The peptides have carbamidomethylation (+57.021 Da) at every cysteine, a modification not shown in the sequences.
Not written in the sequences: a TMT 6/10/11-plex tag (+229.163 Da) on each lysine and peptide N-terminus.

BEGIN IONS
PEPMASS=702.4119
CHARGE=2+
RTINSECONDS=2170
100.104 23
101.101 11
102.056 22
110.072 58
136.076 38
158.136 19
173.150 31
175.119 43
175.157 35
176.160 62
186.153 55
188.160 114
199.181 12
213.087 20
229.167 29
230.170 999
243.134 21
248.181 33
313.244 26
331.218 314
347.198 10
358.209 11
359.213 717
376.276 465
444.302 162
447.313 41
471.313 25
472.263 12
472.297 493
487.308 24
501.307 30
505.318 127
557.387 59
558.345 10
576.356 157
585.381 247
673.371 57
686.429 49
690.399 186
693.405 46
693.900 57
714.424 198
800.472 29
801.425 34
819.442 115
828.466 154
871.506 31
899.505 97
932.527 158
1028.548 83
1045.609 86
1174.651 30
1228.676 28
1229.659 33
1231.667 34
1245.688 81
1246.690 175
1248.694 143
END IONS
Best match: ELLENAEK
Assignment confidence: good, 85%
Other candidates: EIIENAEK, speculative, 15%
Mass alone cannot separate the I and L versions.
Molecular formula: C56[13C]8H108N12[15N]2O20
Calculated mass: 1402.8073 Da
Precursor mass error: +1.4 ppm
Explained intensity: 80%
Backbone bonds with an ion: 7 of 7
Order not fixed by the main ion series: none
Assigned peaks for the first candidate:
230.170: tag ion
359.213: b1+
472.297: b2+
376.276: y1+
331.218: a1+
585.381: b3+
714.424: b4+
690.399: y4+
444.302: a2+
932.527: y6+
576.356: y3+
828.466: b5+
505.318: y2+
819.442: y5+
899.505: b6+
1045.609: y7+
1028.548: b7+
557.387: a3+
673.371: y4-NH3+
693.900: precursor-NH3++
686.429: a4+
693.405: precursor-H2O++
801.425: y5-H2O+
871.506: a6+
800.472: a5+
487.308: y2-H2O+
102.056: imm(E)
243.134: internal LE
558.345: y3-H2O+

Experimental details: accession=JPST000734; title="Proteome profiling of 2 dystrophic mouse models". The analysed material came from Mus musculus. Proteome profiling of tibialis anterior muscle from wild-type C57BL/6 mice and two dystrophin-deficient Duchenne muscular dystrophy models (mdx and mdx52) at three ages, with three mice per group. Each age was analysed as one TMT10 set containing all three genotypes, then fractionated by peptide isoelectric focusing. Conditions of this sample: strain: C57BL/6 background; material: tibialis anterior muscle; health: mixed: healthy and Duchenne muscular dystrophy models; time: 80 weeks of age; multiplexed genotypes: wild type, mdx, mdx52 (3 mice each); fraction: IEF fraction 34. The protease used was trypsin. Setup: Q Exactive, HCD.